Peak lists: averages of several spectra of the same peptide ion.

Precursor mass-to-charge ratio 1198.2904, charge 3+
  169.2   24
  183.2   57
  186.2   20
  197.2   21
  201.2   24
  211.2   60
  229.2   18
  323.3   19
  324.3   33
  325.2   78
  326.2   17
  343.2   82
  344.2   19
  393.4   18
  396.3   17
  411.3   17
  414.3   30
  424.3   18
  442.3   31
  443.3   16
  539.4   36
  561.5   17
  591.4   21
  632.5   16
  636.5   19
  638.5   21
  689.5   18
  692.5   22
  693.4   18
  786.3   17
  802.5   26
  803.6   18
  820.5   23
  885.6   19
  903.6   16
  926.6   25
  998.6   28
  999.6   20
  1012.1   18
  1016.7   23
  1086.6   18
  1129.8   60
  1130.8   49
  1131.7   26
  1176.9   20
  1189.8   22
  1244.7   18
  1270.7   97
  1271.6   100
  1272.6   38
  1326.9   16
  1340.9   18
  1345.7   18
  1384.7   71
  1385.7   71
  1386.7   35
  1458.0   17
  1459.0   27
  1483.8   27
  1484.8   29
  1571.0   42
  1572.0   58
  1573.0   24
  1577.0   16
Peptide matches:
1. EVNVPVIGGHAGITILPLLSQVN[+0.9840]PSC[+57.0215]SFTSEEVK: favoured, 70%
2. EVNVPVIGGHAGITILPLLSQ[+0.9840]VNPSC[+57.0215]SFTSEEVK: outside chance, 20%
The peaks do not settle the modification site.
Explained peaks (first sequence): 1270.7 is y11, 343.2 is b3, 325.2 is b3-H2O, 1385.7 is y12, 211.2 is b2-H2O, 1571.0 is b16, 539.4 is b5, 1386.7 is y12 isotope, 442.3 is b4, 1484.8 is y13, 926.6 is y8, 201.2 is a2, 692.5 is y6, 591.4 is y5, 638.5 is b6, 424.3 is b4-H2O, 1086.6 is y9, 1012.1 is y18++, 229.2 is b2, 786.3 is b16++, 1458.0 is b15, 1326.9 is b14-H2O

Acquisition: In terms of species, the sample is from Zea mays. Ion dissociation was performed by HCD. Fragment tolerance: 0.5 m/z.